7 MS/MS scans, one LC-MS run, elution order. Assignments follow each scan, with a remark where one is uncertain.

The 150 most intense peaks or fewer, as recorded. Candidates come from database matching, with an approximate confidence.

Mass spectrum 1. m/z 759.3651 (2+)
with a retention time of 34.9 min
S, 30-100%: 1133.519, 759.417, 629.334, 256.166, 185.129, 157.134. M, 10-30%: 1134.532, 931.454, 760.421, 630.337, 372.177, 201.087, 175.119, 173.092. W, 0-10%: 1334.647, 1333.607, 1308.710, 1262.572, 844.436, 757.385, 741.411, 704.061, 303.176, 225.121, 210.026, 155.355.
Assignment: LAAES[Formyl]SSSQPTQQR [low, 40%] / LAAESS[Formyl]SSQPTQQR [low, 40%]
The peaks do not settle the modification site.
Fragment annotation under the best match:
a2: 157.13
int. AE-CO: 173.09
y1: 175.12
b2: 185.13
int. AE: 201.09
b3: 256.17
y2: 303.18
y5: 629.33
y5 M+1: 630.34
y6: 757.39
y7: 844.44
y8: 931.45
y10: 1133.52
y10 M+1: 1134.53
y11: 1262.57
y12: 1333.61

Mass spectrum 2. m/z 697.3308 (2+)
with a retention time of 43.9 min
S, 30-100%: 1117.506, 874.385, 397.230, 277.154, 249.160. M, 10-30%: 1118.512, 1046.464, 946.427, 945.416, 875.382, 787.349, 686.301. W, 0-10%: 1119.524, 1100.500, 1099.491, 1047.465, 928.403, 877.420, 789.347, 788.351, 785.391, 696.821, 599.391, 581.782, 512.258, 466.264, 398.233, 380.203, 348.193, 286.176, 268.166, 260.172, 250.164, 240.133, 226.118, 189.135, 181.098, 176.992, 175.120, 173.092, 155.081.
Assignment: YLATASTM[Carbamidomethyl]DHAR [low, 40%] / YLATASTMDH[Carbamidomethyl]AR [very low, 15%] / YLATASTMD[Carbamidomethyl]HAR [very low, 15%]
The peaks do not settle the modification site.
Fragment annotation under the best match:
int. AT-H2O: 155.08
int. AT: 173.09
y1: 175.12
a2: 249.16
a2 M+1: 250.16
int. LAT-H2O: 268.17
b2: 277.15
int. LAT: 286.18
b3: 348.19
y5: 686.30
y6: 787.35
y6 M+1: 788.35
y7: 874.39
y7 M+1: 875.38
y8-NH3: 928.40
y8: 945.42
y8 M+1: 946.43
y9: 1046.46
y9 M+1: 1047.47
y10-H2O: 1099.49
y10-H2O M+1: 1100.50
y10: 1117.51
y10 M+1: 1118.51
y10 M+2: 1119.52

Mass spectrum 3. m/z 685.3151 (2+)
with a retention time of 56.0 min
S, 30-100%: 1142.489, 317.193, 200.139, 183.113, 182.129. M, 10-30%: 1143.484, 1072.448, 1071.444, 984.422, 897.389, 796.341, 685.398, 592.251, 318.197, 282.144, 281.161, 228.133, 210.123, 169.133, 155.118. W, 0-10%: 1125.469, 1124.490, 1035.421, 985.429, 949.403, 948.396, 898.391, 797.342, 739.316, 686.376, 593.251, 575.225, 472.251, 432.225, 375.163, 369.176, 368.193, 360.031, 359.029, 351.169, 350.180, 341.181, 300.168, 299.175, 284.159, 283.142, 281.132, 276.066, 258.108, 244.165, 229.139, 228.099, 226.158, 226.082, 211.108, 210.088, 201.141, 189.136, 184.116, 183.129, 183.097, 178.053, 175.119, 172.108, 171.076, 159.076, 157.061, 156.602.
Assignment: QVASSTGFC[Carbamidomethyl]DQR[Methyl] [high, 90%]
Calculated mass: 1368.6092 Da | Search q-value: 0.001 | Order taken from the database: Q1-V2
Fragment annotation:
int. AS: 159.08
y1-NH3: 172.11
y1: 189.14
a2: 200.14
a2 M+1: 201.14
b2-H2O: 210.12
b2-NH3: 211.11
b2: 228.13
b2 M+1: 229.14
int. C[Carbamidomethyl]D: 276.07
b3-H2O: 281.16
b3-NH3: 282.14
b3: 299.18
y2-NH3: 300.17
y2: 317.19
y2 M+1: 318.20
b4-H2O: 368.19
b4-NH3: 369.18
y3: 432.23
y4-NH3: 575.23
y4: 592.25
y4 M+1: 593.25
y5: 739.32
y6: 796.34
y6 M+1: 797.34
y7: 897.39
y7 M+1: 898.39
y8: 984.42
y8 M+1: 985.43
b10-H2O: 1035.42
y9: 1071.44
y9 M+1: 1072.45
y10-H2O: 1124.49
y10-NH3: 1125.47
y10: 1142.49
y10 M+1: 1143.48

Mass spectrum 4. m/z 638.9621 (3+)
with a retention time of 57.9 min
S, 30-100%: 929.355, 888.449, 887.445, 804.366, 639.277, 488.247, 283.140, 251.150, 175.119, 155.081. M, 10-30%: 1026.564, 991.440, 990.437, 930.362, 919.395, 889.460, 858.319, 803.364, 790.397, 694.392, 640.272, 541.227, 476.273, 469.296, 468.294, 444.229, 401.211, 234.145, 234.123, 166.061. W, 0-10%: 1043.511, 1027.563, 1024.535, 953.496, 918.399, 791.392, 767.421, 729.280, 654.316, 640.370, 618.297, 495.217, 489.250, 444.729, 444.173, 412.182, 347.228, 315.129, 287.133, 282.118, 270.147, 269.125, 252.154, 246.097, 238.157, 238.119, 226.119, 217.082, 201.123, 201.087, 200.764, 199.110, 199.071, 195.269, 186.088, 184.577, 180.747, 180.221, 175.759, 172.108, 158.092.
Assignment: GSHGTSS[Formyl]SEAVPGQEELSK [very low, 20%] / GSHGTSSS[Formyl]EAVPGQEELSK [very low, 20%] / GSHGTS[Formyl]SSEAVPGQEELSK [very low, 20%] / [Formyl]-GSHGTSSSEAVPGQEELSK [very low, 15%]
The peaks do not settle the modification site.
Fragment annotation under the best match:
y2: 234.15
b3: 282.12
int. PGQ: 283.14
int. GQE: 315.13
y3: 347.23
int. PGQE: 412.18
int. GQEE: 444.17
y8++: 444.23
y8++ M+1: 444.73
y4: 476.27
int. PGQEE: 541.23
b8: 729.28
y7: 790.40
b9: 858.32
y8: 887.45
y8 M+1: 888.45
b10: 929.36
b10 M+1: 930.36

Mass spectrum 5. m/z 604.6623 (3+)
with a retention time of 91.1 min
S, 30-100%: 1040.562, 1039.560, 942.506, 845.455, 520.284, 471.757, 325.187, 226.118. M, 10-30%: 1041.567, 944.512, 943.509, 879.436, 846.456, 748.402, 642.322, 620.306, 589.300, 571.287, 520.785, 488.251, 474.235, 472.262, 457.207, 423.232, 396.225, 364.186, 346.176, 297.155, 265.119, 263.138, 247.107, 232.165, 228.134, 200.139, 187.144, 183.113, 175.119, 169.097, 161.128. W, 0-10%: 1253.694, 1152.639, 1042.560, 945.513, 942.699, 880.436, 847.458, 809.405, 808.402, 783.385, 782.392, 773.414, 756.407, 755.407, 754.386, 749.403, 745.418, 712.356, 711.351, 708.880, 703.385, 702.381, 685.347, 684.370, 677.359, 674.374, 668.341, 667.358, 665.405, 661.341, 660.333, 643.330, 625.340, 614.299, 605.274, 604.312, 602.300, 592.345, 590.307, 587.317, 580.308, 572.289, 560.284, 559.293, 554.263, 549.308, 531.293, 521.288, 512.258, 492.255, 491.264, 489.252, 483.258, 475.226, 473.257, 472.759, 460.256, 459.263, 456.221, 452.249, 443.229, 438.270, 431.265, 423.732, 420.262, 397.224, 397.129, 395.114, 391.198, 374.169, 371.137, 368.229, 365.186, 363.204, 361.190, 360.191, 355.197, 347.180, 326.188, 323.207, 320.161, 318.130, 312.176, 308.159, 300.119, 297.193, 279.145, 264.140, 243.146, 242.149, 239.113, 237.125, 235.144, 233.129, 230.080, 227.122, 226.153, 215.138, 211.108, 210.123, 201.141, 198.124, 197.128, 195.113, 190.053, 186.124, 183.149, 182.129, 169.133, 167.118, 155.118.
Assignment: unassigned

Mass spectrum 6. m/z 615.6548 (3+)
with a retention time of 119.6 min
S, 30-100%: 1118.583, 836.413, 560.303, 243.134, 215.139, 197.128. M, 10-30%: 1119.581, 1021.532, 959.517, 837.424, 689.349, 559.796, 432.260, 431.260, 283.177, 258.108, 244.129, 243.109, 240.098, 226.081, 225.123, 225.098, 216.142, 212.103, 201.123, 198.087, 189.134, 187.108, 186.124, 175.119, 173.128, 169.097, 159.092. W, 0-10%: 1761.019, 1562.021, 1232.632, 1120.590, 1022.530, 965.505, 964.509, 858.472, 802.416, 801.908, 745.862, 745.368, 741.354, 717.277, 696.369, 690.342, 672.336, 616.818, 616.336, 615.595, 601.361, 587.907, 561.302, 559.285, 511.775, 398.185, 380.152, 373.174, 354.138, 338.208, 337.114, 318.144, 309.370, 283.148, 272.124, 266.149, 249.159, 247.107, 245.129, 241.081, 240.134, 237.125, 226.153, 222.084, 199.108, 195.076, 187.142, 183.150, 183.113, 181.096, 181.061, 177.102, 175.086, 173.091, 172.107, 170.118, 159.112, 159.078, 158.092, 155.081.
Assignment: ELLEQNPGKFEELE[Methyl]R [low, 60%] / ELLEQNPGKFEELER[Methyl] [very low, 25%]
The peaks do not settle the modification site.
Fragment annotation under the best match:
int. PG: 155.08
y1-NH3: 158.09
y1: 175.12
int. GK: 186.12
int. NP: 212.10
a2: 215.14
a2 M+1: 216.14
b2-H2O: 225.12
int. EQ-H2O: 240.10
int. QN: 243.11
b2: 243.13
int. EQ: 258.11
int. PGK: 283.18
b3-H2O: 338.21
y3: 431.26
int. PGKFE: 559.29
y9++: 559.80
y4: 560.30
y4 M+1: 561.30
y11-NH3++: 672.34
y5: 689.35
y12++: 745.37
y13++: 801.91
y13++ M+1: 802.42
y6: 836.41
y6 M+1: 837.42
y7: 964.51
y7 M+1: 965.51
y8: 1021.53
y8 M+1: 1022.53
y9: 1118.58
y9 M+1: 1119.58
y9 M+2: 1120.59
y10: 1232.63

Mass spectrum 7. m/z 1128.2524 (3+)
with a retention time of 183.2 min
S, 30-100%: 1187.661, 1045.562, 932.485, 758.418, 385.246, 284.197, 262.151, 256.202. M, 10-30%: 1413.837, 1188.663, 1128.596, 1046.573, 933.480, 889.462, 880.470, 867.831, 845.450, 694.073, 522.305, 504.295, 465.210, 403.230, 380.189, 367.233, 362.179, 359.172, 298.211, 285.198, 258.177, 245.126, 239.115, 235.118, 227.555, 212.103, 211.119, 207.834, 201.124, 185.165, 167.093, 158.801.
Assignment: [Carbamidomethyl]-IITHPNFNGNTLDNDIM[Oxidation]LIKLSSPATLNSR [low, 40%]
Fragment annotation:
int. LS: 201.12
int. TH-CO: 211.12
int. PN: 212.10
int. HP: 235.12
int. TH: 239.12
y2-NH3: 245.13
a2: 256.20
y2: 262.15
b2: 284.20
b2 M+1: 285.20
y3-NH3: 359.17
b3-H2O: 367.23
b3: 385.25
b4-H2O: 504.30
b4: 522.31
y7: 758.42
y8: 845.45
b7: 880.47
y9: 932.49
y10: 1045.56
y10 M+1: 1046.57

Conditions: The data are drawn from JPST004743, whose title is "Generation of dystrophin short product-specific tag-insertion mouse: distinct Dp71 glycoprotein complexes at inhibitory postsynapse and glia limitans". Species: Mus musculus. Protein cleavage by trypsin. MS instrument: Q Exactive | fragmentation: HCD.